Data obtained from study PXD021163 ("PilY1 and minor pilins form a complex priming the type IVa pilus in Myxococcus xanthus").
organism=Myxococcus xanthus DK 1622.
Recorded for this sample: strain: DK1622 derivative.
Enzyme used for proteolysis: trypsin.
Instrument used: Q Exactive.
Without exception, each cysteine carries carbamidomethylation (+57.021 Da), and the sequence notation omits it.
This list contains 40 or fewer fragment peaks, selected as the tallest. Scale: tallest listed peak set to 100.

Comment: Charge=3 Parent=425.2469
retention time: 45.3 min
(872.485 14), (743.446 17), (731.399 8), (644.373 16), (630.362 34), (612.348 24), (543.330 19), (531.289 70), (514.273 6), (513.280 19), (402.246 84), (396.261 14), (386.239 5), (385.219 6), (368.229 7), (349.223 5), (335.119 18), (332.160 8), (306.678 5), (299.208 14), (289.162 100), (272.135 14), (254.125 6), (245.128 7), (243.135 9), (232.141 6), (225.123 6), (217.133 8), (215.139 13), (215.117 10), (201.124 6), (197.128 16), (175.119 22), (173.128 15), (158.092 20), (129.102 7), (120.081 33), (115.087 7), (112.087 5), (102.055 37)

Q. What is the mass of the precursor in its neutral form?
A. 1272.719 Da, obtained as 3 × (m/z − 1.00728).

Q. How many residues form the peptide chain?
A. 12 residues in total.

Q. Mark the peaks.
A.
| m/z | ion |
|---|---|
| 175.12 | y1 |
| 232.14 | y2 |
| 289.16 | y3 |
| 402.25 | y4 |
| 531.29 | y5 |
| 644.37 | y6 |
| 731.40 | y7 |
| 299.21 | b3 |
| 396.26 | b4 |
| 543.33 | b5 |
| 630.36 | b6 |
| 743.45 | b7 |
| 872.49 | b8 |
| 158.09 | y1-NH3 |
| 215.12 | y2-NH3 |
| 272.14 | y3-NH3 |
| 385.22 | y4-NH3 |
| 513.28 | y5-H2O |
| 612.35 | b6-H2O |
| 306.68 | b6-H2O++ |
| 173.13 | int(SL-CO) |
| 201.12 | int(SL) |
| 215.14 | int(LE-CO) |
| 217.13 | int(PF-CO) |
| 225.12 | int(LE-H2O) |
| 243.14 | int(LE) |
| 245.13 | int(PF) |
| 332.16 | int(PFS) |
| 102.06 | immonium E |
| 112.09 | immonium R-NH3 |
| 120.08 | immonium F |

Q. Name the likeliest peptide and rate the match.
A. KGLPFSLELGGR [firm]

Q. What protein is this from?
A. Outer membrane protein beta-barrel domain-containing protein (MXAN_5809, Q1D077), residues 113 to 124.

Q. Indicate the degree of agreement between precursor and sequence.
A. Compared with the calculated m/z (425.2470), the error amounts to -0.1 ppm.

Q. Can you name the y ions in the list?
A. y1, y2, y3, y4, y5, y6 and y7.

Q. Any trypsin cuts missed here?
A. It contains 1, located after K1.